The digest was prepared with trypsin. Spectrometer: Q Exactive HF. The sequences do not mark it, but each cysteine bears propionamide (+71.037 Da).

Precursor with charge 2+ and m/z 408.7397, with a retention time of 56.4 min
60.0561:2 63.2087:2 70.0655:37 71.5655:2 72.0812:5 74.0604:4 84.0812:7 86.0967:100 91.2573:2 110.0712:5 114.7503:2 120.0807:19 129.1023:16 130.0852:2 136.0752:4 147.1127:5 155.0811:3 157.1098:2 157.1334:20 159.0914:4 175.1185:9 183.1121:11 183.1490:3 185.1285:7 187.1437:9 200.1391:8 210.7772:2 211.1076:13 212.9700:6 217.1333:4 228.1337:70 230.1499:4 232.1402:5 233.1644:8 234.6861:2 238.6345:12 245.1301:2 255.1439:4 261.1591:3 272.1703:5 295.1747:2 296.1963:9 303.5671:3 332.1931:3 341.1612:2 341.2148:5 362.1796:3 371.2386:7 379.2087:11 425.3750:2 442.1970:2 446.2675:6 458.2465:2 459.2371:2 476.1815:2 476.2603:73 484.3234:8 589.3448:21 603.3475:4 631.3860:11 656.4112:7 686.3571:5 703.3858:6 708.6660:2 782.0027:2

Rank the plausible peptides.
LNLPFGR (confident)

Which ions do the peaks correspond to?
imm(L/I) = 86.0967; y4 = 476.2603; b2 = 228.1337; imm(P) = 70.0655; y5 = 589.3448; imm(F) = 120.0807; b2-NH3 = 211.1076; y4²⁺ = 238.6345; y3 = 379.2087; y1 = 175.1185; a2 = 200.1391; y6 = 703.3858; y2 = 232.1402; y6-NH3 = 686.3571; b3 = 341.2148; int(PF-CO) = 217.1333; y3-NH3 = 362.1796; y4-H2O = 458.2465; y4-NH3 = 459.2371; int(PF) = 245.1301; y5²⁺ = 295.1747; y1-H2O = 157.1098